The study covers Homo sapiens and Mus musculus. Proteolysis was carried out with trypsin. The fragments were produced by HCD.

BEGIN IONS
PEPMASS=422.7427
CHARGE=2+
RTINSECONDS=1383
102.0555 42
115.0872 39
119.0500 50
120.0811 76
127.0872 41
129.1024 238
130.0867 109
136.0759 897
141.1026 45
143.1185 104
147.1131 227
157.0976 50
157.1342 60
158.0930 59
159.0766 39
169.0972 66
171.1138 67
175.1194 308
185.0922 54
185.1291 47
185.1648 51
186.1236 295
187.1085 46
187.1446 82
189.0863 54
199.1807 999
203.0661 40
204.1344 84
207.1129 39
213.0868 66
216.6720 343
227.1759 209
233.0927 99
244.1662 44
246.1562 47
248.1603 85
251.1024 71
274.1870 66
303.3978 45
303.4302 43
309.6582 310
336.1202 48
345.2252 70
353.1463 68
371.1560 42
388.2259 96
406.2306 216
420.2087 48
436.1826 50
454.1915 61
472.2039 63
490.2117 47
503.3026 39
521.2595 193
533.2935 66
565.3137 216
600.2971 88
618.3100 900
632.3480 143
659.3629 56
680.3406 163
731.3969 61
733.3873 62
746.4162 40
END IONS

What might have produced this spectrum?
ILPDGTTK
Confidence: 99%

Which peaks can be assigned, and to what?
199.1807 is a2, 618.3100 is y6, 309.6582 is y6^2, 129.1024 is y1-H2O, 147.1131 is y1, 406.2306 is y4, 227.1759 is b2, 521.2595 is y5, 130.0867 is y1-NH3, 600.2971 is y6-H2O, 248.1603 is y2, 213.0868 is PD internal, 472.2039 is PDGTT internal, 731.3969 is y7, 185.0922 is PD-CO internal, 371.1560 is PDGT internal, 159.0766 is GT internal

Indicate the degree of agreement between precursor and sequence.
We calculate m/z 422.7424, so the error is +0.8 ppm.

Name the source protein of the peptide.
Lactase/phlorizin hydrolase (Lct, F8VPT3, Mus musculus), residues 1460 to 1467.

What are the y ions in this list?
y1, y2, y4, y5, y6 and y7.